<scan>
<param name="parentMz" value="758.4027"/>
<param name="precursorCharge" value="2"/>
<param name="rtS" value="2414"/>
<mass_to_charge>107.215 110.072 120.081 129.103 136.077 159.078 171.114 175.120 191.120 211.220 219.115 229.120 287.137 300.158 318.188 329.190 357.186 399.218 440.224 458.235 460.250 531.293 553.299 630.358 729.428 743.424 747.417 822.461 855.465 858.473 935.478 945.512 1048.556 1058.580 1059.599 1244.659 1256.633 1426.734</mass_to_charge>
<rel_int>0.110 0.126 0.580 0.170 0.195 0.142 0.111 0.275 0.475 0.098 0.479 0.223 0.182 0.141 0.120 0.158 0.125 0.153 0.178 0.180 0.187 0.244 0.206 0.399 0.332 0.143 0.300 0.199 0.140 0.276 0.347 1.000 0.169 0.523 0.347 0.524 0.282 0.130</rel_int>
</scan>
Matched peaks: b2 159.08, int GL 171.11, y1 175.12, int EV 229.12, int LGE 300.16, b4 329.19, b5-H2O 440.22, b5 458.24, y4 460.25, y5 531.29, b6-H2O 553.30, y6 630.36, y7 729.43, y8 858.47, y9 945.51, y10 1058.58, y12 1244.66
Candidate: TGLGELSEVVAGLDR
Estimated confidence: 90%
Competing matches: none found
PTMs: none
Molecular formula: C64H110N18O24
Theoretical neutral mass: 1514.7940 Da
Mass error: -2.1 ppm
Protein: ADP-heptose--LPS heptosyltransferase (C3Y92_13350, A0A4P6HND8)
Location: 244-258
Precursor neutral mass: 1514.791 Da
Order not shown by the fragments: T1-G2, G12-D14

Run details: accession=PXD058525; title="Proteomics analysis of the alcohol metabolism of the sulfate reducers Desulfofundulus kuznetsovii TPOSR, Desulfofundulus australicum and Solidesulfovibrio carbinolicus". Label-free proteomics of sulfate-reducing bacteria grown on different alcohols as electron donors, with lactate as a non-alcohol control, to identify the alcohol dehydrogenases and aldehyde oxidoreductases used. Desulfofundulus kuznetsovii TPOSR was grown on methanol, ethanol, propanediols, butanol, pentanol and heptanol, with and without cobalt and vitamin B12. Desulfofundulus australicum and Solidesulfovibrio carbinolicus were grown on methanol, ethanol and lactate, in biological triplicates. Sample details: material: cells; genotype: wild type; treatment: electron donor: ethanol; dose: 20 mM; medium: sulfate basal medium with cobalt and vitamin B12; time: mid-exponential phase. Enzyme used for proteolysis: trypsin. Fragmentation was carried out by HCD, with Orbitrap Exploris 480 as the instrument.